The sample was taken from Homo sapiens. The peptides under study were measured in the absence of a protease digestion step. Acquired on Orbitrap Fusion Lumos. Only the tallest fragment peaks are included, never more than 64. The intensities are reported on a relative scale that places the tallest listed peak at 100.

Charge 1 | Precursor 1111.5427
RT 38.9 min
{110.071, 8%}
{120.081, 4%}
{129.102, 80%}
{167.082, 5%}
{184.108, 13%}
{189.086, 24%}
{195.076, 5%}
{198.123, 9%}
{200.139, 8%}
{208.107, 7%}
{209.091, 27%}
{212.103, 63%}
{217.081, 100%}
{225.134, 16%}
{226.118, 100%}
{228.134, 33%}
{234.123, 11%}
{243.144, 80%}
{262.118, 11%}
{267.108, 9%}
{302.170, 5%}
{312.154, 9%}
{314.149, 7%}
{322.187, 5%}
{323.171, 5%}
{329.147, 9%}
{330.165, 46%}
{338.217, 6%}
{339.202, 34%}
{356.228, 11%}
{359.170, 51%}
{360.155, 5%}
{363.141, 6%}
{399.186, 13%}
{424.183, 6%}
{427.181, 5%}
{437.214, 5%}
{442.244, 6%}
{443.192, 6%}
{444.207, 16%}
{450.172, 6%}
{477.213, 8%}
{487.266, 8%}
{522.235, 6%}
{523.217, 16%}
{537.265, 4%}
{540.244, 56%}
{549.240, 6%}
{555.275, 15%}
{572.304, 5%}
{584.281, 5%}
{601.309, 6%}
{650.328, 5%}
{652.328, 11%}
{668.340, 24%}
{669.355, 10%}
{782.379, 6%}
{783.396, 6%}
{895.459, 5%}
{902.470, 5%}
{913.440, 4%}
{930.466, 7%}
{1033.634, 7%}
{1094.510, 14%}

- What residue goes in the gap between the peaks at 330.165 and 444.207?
  The peaks are 114.042 apart, matching asparagine (N) with residue mass 114.043.

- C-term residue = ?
  Residue: tyrosine (Y).

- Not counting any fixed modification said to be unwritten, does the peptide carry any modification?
  Nope.

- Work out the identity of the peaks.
  y2 (329.147) | y3 (443.192) | y4 (540.244) | y5 (668.340) | y6 (782.379) | y7 (895.459) | b2 (217.081) | b3 (330.165) | b4 (444.207) | b5 (572.304) | b6 (669.355) | b7 (783.396) | b8 (930.466) | y4-H2O (522.235) | y4-NH3 (523.217) | b4-NH3 (427.181) | b5-NH3 (555.275) | b6-NH3 (652.328) | b8-NH3 (913.440) | a2 (189.086) | a3 (302.170) | a8 (902.470) | precursor-NH3 (1094.510) | internal INK (356.228) | internal PNF (359.170) | internal KPNF (487.266) | immonium F (120.081)

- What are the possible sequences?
  * SEINKPNFY	secure